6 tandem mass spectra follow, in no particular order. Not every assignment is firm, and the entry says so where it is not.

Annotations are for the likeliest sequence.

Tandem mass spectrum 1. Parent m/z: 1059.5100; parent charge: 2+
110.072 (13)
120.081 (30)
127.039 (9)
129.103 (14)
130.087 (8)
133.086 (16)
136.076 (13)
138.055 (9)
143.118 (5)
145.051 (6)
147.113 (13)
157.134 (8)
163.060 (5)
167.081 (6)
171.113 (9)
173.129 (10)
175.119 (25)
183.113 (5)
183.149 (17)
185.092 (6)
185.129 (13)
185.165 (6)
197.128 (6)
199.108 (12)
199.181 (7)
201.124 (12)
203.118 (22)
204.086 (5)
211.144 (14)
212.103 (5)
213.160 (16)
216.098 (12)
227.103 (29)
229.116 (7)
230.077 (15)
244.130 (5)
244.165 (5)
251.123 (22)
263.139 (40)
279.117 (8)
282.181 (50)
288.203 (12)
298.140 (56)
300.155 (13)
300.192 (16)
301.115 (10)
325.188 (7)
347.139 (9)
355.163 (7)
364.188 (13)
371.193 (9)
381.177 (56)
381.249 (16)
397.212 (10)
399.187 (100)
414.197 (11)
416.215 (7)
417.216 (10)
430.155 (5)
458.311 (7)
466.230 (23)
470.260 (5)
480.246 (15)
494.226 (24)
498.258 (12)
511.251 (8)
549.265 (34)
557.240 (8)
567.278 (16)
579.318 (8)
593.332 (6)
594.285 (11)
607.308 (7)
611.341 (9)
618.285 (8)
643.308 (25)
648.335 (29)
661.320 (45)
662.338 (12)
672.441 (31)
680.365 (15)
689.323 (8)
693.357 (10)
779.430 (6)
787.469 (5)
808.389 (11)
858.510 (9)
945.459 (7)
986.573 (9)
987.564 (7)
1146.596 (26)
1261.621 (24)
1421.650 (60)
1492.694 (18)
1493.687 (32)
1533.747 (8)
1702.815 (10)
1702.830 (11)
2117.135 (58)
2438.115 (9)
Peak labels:
* 175.119 = y(1) +R
* 288.203 = y(2) +L
* 458.311 = y(4) +AV
* 672.441 = y(6) +TL
* 787.469 = y(7) +D
* 858.510 = y(8) +A
* 986.573 = y(10) +GA
* 1146.596 = y(11) +C[Carbamidomethyl]
* 1261.621 = y(12) +D
* 1421.650 = y(13) +C[Carbamidomethyl]
* 1492.694 = y(14) +A
* 1702.830 = y(16) +PL
* 185.129 = b(2) +LA
* 300.155 = b(3) +D
* 414.197 = b(4) +N
* 511.251 = b(5) +P
* 494.226 = b(5)-NH3
* 607.308 = b(6)-NH3
* 157.134 = a(2)
* 282.181 = PLA internal
* 301.115 = ADN internal
* 325.188 = NPL internal
* 557.240 = PLAC[Carbamidomethyl]D internal
* 987.564 = y(10) M+1
* 1493.687 = y(14) M+1
Candidate: LADNPLAC[Carbamidomethyl]DC[Carbamidomethyl]GAADTLAVLR isolated at M+2 (confidence 0.98)
Monoisotopic mass: 2115.0089 Da
Share of listed intensity explained: 27%
Cleavages seen: 15 of 19
Measured neutral mass: 2117.005 Da (M+2 peak)
Order not shown by the fragments: L1-A2, G11-A12, T15-L16, A17-V18

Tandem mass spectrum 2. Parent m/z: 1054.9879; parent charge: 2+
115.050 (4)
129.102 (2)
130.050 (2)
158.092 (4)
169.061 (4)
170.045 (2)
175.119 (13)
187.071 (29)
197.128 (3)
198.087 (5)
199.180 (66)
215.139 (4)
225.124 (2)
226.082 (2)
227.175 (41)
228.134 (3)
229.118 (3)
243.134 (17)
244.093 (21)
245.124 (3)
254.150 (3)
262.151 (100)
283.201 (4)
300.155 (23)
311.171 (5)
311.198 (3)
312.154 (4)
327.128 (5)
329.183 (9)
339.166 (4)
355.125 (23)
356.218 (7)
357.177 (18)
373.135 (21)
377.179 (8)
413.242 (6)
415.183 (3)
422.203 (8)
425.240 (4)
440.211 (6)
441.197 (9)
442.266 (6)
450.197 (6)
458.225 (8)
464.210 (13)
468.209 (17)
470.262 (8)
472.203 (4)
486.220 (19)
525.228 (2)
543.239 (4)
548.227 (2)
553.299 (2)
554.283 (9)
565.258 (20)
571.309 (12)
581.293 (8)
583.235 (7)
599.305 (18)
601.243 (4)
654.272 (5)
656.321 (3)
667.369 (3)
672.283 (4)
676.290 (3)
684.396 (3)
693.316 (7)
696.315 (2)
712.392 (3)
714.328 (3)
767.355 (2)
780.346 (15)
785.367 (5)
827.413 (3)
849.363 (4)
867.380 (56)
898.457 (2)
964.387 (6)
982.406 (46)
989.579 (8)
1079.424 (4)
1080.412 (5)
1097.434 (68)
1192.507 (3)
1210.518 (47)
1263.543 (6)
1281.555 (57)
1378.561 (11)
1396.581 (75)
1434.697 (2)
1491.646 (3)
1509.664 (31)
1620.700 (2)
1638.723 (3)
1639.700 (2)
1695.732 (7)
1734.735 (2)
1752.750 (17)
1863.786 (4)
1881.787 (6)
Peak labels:
* 175.119 = y(1) +R
* 262.151 = y(2) +S
* 377.179 = y(3) +D
* 464.210 = y(4) +S
* 565.258 = y(5) +T
* 693.316 = y(6) +Q
* 780.346 = y(7) +S
* 867.380 = y(8) +S
* 982.406 = y(9) +D
* 1097.434 = y(10) +D
* 1210.518 = y(11) +L
* 1281.555 = y(12) +A
* 1396.581 = y(13) +D
* 1509.664 = y(14) +I
* 1638.723 = y(15) +E
* 1695.732 = y(16) +G
* 1752.750 = y(17) +G
* 1881.787 = y(18) +E
* 227.175 = b(2) +LL
* 356.218 = b(3) +E
* 413.242 = b(4) +G
* 470.262 = b(5) +G
* 599.305 = b(6) +E
* 712.392 = b(7) +I
* 827.413 = b(8) +D
* 898.457 = b(9) +A
* 158.092 = y(1)-NH3
* 245.124 = y(2)-NH3
* 548.227 = y(5)-NH3
* 676.290 = y(6)-NH3
* 849.363 = y(8)-H2O
* 1079.424 = y(10)-H2O
* 1080.412 = y(10)-NH3
* 1192.507 = y(11)-H2O
* 1263.543 = y(12)-H2O
* 1378.561 = y(13)-H2O
* 1491.646 = y(14)-H2O
* 1620.700 = y(15)-H2O
* 1734.735 = y(17)-H2O
* 1863.786 = y(18)-H2O
* 581.293 = b(6)-H2O
* 199.180 = a(2)
* 442.266 = a(5)
* 571.309 = a(6)
* 684.396 = a(7)
* 115.050 = GG internal
* 169.061 = EG-H2O internal
* 187.071 = EG internal
* 215.139 = LE-CO internal
* 225.124 = LE-H2O internal
* 226.082 = EGG-H2O internal
* 229.118 = ID internal
* 243.134 = LE internal
* 244.093 = EGG internal
* 300.155 = LEG internal
* 357.177 = LEGG internal
* 373.135 = EGGE internal
* 415.183 = GEID internal
* 1639.700 = y(15) M+1
Candidate: LLEGGEIDALDDSSQTSDSR isolated at M+1 (confidence 0.99)
Monoisotopic mass: 2106.9553 Da
Share of listed intensity explained: 81%
Cleavages seen: 18 of 19
Source protein: ATP-dependent helicase brm (LOC118262304, A0A2H1W267)
Location: 733-752
Measured neutral mass: 2107.961 Da (M+1 peak)
Order not shown by the fragments: none

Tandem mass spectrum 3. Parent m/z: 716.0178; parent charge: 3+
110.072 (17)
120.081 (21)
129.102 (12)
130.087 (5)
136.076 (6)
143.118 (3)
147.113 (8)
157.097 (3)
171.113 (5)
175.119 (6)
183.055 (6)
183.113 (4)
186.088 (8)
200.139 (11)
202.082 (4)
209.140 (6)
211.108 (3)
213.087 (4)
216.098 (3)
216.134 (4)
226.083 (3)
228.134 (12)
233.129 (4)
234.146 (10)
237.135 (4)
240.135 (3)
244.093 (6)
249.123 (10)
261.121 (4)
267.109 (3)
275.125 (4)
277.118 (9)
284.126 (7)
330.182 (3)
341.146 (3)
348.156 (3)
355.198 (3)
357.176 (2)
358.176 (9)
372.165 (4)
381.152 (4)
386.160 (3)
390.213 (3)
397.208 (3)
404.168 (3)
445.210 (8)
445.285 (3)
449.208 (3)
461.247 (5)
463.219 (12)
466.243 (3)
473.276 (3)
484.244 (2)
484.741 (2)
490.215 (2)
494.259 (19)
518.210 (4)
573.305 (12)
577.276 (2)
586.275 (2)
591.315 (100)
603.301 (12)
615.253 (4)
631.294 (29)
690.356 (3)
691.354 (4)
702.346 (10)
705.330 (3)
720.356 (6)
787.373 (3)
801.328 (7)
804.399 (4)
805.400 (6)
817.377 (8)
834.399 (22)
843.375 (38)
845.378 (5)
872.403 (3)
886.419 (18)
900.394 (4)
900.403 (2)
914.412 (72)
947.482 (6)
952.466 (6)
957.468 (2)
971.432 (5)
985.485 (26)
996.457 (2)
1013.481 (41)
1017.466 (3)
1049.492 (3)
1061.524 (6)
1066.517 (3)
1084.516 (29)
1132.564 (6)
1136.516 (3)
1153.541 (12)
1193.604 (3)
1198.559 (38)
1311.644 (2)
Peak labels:
* 147.113 = y(1) +K
* 234.146 = y(2) +S
* 397.208 = y(3) +Y
* 494.259 = y(4) +P
* 591.315 = y(5) +P
* 720.356 = y(6) +E
* 834.399 = y(7) +N
* 947.482 = y(8) +I
* 1061.524 = y(9) +N
* 1132.564 = y(10) +A
* 228.134 = b(2) +IN
* 357.176 = b(3) +E
* 631.294 = b(5) +HH
* 843.375 = b(7) +PD
* 914.412 = b(8) +A
* 1013.481 = b(9) +V
* 1084.516 = b(10) +A
* 1198.559 = b(11) +N
* 1311.644 = b(12) +I
* 129.102 = y(1)-H2O
* 130.087 = y(1)-NH3
* 216.134 = y(2)-H2O
* 573.305 = y(5)-H2O
* 702.346 = y(6)-H2O
* 817.377 = y(7)-NH3
* 886.419 = y(16)-NH3++
* 211.108 = b(2)-NH3
* 996.457 = b(9)-NH3
* 200.139 = a(2)
* 603.301 = a(5)
* 985.485 = a(9)
* 143.118 = AV-CO internal
* 171.113 = AV internal
* 186.088 = AN internal
* 213.087 = PD internal
* 216.098 = NE-CO internal
* 226.083 = NE-H2O internal
* 233.129 = PY-CO internal
* 244.093 = NE internal
* 261.121 = PY internal
* 267.109 = EH internal
* 275.125 = HH internal
* 284.126 = PDA internal
* 341.146 = NEP internal
* 348.156 = PYS internal
* 358.176 = PPY internal
* 381.152 = NEH internal
* 386.160 = EHH-H2O internal
* 404.168 = EHH internal
* 445.210 = PPYS internal
* 518.210 = NEHH internal
* 110.072 = imm. H
* 136.076 = imm. Y
Candidate: INEHHPDAVANINEPPYSK isolated at M+1 (confidence 0.99)
Monoisotopic mass: 2144.0287 Da
Share of listed intensity explained: 76%
Cleavages seen: 15 of 18
Measured neutral mass: 2145.032 Da (M+1 peak)
Order not shown by the fragments: I1-N2, P6-D7

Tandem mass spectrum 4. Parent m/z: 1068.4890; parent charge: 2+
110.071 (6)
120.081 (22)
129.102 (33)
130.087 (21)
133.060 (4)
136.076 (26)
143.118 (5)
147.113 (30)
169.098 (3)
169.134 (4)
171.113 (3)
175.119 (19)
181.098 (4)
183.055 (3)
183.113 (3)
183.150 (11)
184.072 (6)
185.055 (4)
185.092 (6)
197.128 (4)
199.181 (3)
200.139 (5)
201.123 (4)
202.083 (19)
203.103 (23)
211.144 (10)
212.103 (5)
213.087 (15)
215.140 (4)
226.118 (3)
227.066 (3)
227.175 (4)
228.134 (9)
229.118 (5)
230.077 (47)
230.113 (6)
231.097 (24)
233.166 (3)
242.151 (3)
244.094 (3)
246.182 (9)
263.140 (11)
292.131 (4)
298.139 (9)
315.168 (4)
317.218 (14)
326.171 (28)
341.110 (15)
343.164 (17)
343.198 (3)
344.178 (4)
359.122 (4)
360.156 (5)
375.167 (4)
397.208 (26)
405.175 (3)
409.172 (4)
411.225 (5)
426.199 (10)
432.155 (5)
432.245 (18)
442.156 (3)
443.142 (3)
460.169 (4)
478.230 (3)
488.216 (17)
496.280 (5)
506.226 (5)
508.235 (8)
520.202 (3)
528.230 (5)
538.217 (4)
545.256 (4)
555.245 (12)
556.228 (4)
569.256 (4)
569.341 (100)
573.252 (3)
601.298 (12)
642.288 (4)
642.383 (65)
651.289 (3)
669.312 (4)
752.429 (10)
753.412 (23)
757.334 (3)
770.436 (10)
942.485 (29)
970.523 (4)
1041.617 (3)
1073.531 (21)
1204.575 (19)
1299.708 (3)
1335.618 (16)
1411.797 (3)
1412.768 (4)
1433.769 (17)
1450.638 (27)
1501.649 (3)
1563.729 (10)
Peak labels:
* 147.113 = y(1) +K
* 246.182 = y(2) +V
* 317.218 = y(3) +A
* 432.245 = y(4) +D
* 642.383 = y(6) +PI
* 770.436 = y(7) +Q
* 942.485 = y(9) +GD
* 1073.531 = y(10) +M
* 1204.575 = y(11) +M
* 1335.618 = y(12) +M
* 1450.638 = y(13) +D
* 1563.729 = y(14) +L
* 231.097 = b(2) +TE
* 460.169 = b(4) +N[Deamidated]N
* 573.252 = b(5) +L
* 129.102 = y(1)-H2O
* 130.087 = y(1)-NH3
* 752.429 = y(7)-H2O
* 753.412 = y(7)-NH3
* 213.087 = b(2)-H2O
* 442.156 = b(4)-H2O
* 443.142 = b(4)-NH3
* 555.245 = b(5)-H2O
* 556.228 = b(5)-NH3
* 669.312 = b(6)-NH3
* 203.103 = a(2)
* 545.256 = a(5)
* 326.171 = PID internal
* 341.110 = EN[Deamidated]N-H2O internal
* 343.164 = N[Deamidated]NL internal
* 359.122 = EN[Deamidated]N internal
* 360.156 = LDM internal
* 397.208 = PIDA internal
* 432.155 = MGDQ internal
* 496.280 = PIDAV internal
Candidate: TEN[Deamidated]NLLDMMMGDQPIDAVK (confidence 0.50); alternatively TENN[Deamidated]LLDMMMGDQPIDAVK (confidence 0.40)
Measured neutral mass: 2134.963 Da

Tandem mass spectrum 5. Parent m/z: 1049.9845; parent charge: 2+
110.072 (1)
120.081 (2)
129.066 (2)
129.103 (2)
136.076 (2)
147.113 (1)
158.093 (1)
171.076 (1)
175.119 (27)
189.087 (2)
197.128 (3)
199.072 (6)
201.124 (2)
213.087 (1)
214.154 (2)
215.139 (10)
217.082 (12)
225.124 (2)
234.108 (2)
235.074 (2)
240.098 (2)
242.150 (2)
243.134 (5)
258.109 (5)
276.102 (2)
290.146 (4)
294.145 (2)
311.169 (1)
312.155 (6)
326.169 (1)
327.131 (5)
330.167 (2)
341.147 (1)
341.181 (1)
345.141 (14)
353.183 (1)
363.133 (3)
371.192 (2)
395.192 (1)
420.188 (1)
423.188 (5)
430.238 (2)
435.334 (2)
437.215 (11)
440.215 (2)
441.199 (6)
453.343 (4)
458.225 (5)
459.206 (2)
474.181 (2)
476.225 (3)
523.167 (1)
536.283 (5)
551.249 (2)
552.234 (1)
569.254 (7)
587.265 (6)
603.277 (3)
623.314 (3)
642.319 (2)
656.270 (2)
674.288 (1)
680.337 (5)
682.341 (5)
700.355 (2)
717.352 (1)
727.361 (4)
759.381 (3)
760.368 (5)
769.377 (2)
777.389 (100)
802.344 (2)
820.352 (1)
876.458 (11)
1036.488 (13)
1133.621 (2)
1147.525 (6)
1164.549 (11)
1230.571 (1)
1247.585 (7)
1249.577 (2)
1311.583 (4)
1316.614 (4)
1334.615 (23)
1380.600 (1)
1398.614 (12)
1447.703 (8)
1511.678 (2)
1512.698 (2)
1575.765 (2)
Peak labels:
* 175.119 = y(1) +R
* 290.146 = y(2) +D
* 437.215 = y(3) +F
* 536.283 = y(4) +V
* 623.314 = y(5) +S
* 680.337 = y(6) +G
* 777.389 = y(7) +P
* 876.458 = y(8) +V
* 1036.488 = y(9) +C[Carbamidomethyl]
* 1164.549 = y(10) +Q
* 1311.583 = y(11) +M[Oxidation]
* 1398.614 = y(12) +S
* 243.134 = b(2) +EI
* 330.167 = b(3) +S
* 459.206 = b(4) +E
* 587.265 = b(5) +Q
* 700.355 = b(6) +L
* 158.093 = y(1)-NH3
* 420.188 = y(3)-NH3
* 759.381 = y(7)-H2O
* 760.368 = y(7)-NH3
* 1147.525 = y(10)-NH3
* 1247.585 = y(11)-CH4SO
* 1334.615 = y(12)-CH4SO
* 1380.600 = y(12)-H2O
* 1447.703 = y(13)-CH4SO
* 1575.765 = y(14)-CH4SO
* 225.124 = b(2)-H2O
* 312.155 = b(3)-H2O
* 441.199 = b(4)-H2O
* 569.254 = b(5)-H2O
* 682.341 = b(6)-H2O
* 769.377 = b(7)-H2O
* 215.139 = a(2)
* 189.087 = SE-CO internal
* 197.128 = VP internal
* 199.072 = SE-H2O internal
* 201.124 = IS internal
* 214.154 = QL-CO internal
* 217.082 = SE internal
* 235.074 = SM[Oxidation] internal
* 240.098 = EQ-H2O internal
* 242.150 = QL internal
* 258.109 = EQ internal
* 276.102 = M[Oxidation]Q internal
* 327.131 = SEQ-H2O internal
* 341.181 = VPGS internal
* 345.141 = SEQ internal
* 353.183 = EQL-H2O internal
* 363.133 = SM[Oxidation]Q internal
* 371.192 = EQL internal
* 458.225 = ISEQ internal
* 476.225 = QLSM[Oxidation] internal
* 523.167 = SM[Oxidation]QC[Carbamidomethyl] internal
* 603.277 = PGSVFD internal
* 120.081 = imm. F
Candidate: EISEQLSM[Oxidation]QC[Carbamidomethyl]VPGSVFDR isolated at M+1 (confidence 0.99)
Monoisotopic mass: 2096.9507 Da
Share of listed intensity explained: 86%
Cleavages seen: 16 of 17
Measured neutral mass: 2097.954 Da (M+1 peak)
Order not shown by the fragments: E1-I2

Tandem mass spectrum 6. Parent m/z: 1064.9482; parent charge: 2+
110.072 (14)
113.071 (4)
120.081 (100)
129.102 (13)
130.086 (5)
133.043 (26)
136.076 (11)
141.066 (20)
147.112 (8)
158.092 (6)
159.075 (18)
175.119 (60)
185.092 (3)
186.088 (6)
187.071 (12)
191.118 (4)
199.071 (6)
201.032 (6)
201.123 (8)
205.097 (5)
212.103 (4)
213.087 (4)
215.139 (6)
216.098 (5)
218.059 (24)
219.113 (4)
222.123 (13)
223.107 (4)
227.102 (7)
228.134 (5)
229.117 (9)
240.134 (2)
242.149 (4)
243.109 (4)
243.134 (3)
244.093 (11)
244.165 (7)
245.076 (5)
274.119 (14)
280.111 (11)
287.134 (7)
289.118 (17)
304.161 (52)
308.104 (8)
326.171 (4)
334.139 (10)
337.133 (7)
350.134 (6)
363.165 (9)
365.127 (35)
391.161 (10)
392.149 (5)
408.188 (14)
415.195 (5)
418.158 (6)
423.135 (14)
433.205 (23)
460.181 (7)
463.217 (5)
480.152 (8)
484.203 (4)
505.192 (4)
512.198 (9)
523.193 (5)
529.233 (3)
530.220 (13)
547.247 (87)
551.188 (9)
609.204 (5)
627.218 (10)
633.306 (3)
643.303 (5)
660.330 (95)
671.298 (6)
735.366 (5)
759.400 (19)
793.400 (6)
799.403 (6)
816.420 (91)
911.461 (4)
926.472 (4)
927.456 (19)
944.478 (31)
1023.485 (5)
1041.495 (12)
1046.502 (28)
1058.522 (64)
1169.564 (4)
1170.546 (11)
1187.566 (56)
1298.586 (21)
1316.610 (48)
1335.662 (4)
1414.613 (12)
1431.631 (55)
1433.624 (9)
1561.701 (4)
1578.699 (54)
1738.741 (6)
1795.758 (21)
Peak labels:
* 175.119 = y(1) +R
* 304.161 = y(2) +E
* 433.205 = y(3) +E
* 547.247 = y(4) +N
* 660.330 = y(5) +I
* 759.400 = y(6) +V
* 816.420 = y(7) +G
* 944.478 = y(8) +Q
* 1058.522 = y(9) +N
* 1187.566 = y(10) +E
* 1316.610 = y(11) +E
* 1431.631 = y(12) +D
* 1578.699 = y(13) +F
* 1738.741 = y(14) +C[Carbamidomethyl]
* 1795.758 = y(15) +G
* 187.071 = b(2) +N[Deamidated]A
* 334.139 = b(3) +F
* 391.161 = b(4) +G
* 551.188 = b(5) +C[Carbamidomethyl]
* 158.092 = y(1)-NH3
* 287.134 = y(2)-NH3
* 415.195 = y(3)-H2O
* 529.233 = y(4)-H2O
* 530.220 = y(4)-NH3
* 643.303 = y(5)-NH3
* 926.472 = y(8)-H2O
* 927.456 = y(8)-NH3
* 1041.495 = y(9)-NH3
* 1169.564 = y(10)-H2O
* 1170.546 = y(10)-NH3
* 1298.586 = y(11)-H2O
* 1414.613 = y(12)-NH3
* 159.075 = a(2)
* 363.165 = a(4)
* 523.193 = a(5)
* 186.088 = QG internal
* 191.118 = AF-CO internal
* 205.097 = FG internal
* 216.098 = EN-CO internal
* 218.059 = GC[Carbamidomethyl] internal
* 219.113 = AF internal
* 228.134 = IN internal
* 243.109 = NQ internal
* 244.093 = EN internal
* 245.076 = DE internal
* 280.111 = C[Carbamidomethyl]F-CO internal
* 308.104 = C[Carbamidomethyl]F internal
* 365.127 = FGC[Carbamidomethyl] internal
* 392.149 = FDE internal
* 423.135 = C[Carbamidomethyl]FD internal
* 480.152 = GC[Carbamidomethyl]FD internal
* 512.198 = FGC[Carbamidomethyl]F internal
* 120.081 = imm. F
* 133.043 = imm. C(cam)
Candidate: N[Deamidated]AFGC[Carbamidomethyl]FDEENQGVINEER (confidence 0.98)
Monoisotopic mass: 2127.8804 Da
Share of listed intensity explained: 78%
Cleavages seen: 16 of 17
Source protein: Myosin regulatory light chain sqh (LOC118274584, A0A2H1W6X1)
Location: 107-124
Measured neutral mass: 2127.882 Da
Order not shown by the fragments: N1-A2

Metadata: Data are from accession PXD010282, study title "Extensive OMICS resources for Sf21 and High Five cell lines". The study covers Spodoptera frugiperda and Trichoplusia ni. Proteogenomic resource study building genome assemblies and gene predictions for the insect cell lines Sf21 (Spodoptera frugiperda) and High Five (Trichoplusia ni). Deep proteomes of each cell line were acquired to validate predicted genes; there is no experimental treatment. The peptides come from proteins digested with trypsin. Note that fragments of known charge are reported as if singly charged.